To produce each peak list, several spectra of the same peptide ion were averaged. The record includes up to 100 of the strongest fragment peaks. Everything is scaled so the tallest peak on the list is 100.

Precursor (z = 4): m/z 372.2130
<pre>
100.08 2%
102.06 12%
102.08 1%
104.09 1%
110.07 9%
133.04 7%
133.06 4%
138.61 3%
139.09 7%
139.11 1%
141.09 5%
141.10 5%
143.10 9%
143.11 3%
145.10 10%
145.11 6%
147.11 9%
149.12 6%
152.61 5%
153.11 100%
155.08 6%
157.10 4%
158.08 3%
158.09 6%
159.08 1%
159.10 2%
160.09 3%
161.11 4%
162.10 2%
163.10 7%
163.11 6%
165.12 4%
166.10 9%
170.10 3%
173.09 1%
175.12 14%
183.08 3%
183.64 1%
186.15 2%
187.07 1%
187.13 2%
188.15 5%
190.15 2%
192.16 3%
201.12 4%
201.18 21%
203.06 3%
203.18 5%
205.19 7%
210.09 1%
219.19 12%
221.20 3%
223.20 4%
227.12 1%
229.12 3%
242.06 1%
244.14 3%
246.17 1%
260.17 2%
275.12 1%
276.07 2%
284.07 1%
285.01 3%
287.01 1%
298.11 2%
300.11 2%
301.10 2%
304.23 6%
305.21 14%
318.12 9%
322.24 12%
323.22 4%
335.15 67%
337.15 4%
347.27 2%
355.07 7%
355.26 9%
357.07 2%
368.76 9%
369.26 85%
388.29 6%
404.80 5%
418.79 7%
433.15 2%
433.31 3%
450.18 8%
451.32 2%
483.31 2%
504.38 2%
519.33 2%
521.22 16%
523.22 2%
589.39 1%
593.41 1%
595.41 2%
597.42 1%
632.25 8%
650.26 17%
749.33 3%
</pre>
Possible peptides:
1) [iTRAQ8plex]-K[iTRAQ8plex]VEADC[Carbamidomethyl]R (prob. 0.99)
PTMs: an iTRAQ 8-plex tag on the N-terminus, an iTRAQ 8-plex tag on K1 and carbamidomethylation on C6 | Molecular formula: C48[13C]14H108N18[15N]2O19S | Order not fixed by the main ion series: none
Labelled peaks: immonium E at 102.06, immonium C(cam) at 133.04, y1-17 at 158.09, y1 at 175.12, cleaved tag at 305.21, y2-17 at 318.12, y2 at 335.15, b1^2 at 369.26, b2^2 at 418.79, y3-17 at 433.15, y3 at 450.18, b3^2 at 483.31, y4 at 521.22, y5-18 at 632.25, y5 at 650.26, y6 at 749.33

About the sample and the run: Derived from Escherichia coli. Fragmented using HCD.